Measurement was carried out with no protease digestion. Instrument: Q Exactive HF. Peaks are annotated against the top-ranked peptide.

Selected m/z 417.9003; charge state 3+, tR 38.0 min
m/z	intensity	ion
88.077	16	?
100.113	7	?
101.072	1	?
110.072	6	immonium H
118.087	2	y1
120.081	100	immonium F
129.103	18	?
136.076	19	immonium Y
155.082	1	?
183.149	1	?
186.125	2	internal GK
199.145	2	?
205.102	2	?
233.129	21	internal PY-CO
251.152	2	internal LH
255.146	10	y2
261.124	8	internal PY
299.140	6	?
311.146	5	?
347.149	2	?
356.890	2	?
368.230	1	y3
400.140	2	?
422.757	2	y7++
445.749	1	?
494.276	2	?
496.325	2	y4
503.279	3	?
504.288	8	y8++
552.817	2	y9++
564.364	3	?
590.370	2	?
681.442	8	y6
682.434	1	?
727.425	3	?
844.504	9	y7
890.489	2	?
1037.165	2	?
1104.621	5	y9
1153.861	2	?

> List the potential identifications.
FPYYGKKLHV (prob. 0.99)

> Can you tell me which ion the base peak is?
m/z 120.081 represents immonium F, namely the immonium ion of phenylalanine.

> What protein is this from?
Sodium/potassium-transporting ATPase subunit beta-3 (ATP1B3, P54709), residues 215 to 224.